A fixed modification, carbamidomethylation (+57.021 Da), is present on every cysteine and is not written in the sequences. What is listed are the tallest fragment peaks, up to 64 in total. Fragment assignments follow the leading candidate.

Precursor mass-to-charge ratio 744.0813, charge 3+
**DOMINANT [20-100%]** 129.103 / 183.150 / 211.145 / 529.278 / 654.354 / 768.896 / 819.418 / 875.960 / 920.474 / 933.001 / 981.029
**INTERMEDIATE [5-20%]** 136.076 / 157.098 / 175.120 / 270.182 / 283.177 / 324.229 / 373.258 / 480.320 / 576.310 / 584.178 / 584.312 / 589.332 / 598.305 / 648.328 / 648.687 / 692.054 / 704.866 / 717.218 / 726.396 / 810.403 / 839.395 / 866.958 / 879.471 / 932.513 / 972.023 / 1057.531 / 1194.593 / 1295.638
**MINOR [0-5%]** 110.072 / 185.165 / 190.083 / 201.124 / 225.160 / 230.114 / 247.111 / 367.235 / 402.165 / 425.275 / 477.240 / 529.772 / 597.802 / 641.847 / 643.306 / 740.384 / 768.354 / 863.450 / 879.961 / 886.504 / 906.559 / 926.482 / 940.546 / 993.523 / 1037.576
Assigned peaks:
y1: 175.120
y3: 373.258
y5: 589.332
y6: 726.396
y7: 863.450
y8: 920.474
y9: 1057.531
y10: 1194.593
y10++: 597.802
y11: 1295.638
y11++: 648.328
y12++: 704.866
y13++: 740.384
y14++: 768.896
y15++: 819.418
y16++: 875.960
y17++: 932.513
y18++: 981.029
y18+++: 654.354
y19++: 1037.576
y19+++: 692.054
b2: 157.098
b3: 270.182
b4: 367.235
b5: 480.320
y16-H2O++: 866.958
y18-H2O++: 972.023
a2: 129.103
int LP-CO: 183.150
int LP: 211.145
int TGA: 230.114
int LPL: 324.229
int PLLT: 425.275
H immonium: 110.072
Sequence: GVLPLLTGAITHHGHHTDVVR
P(correct): 99%
Mods: none | Formula: C99H160N32O27 | Monoisotopic mass: 2229.2131 Da | Mass error: +4.0 ppm | Explained intensity: 79% | Cleavages seen: 17 of 20 | From protein: Armadillo repeat-containing protein 6 (ARMC6, Q6NXE6) | Taxon: Homo sapiens | Residues whose order the peaks leave open: G1-V2, T17-D18

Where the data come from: The biological material was derived from Homo sapiens. Fragmentation method: HCD.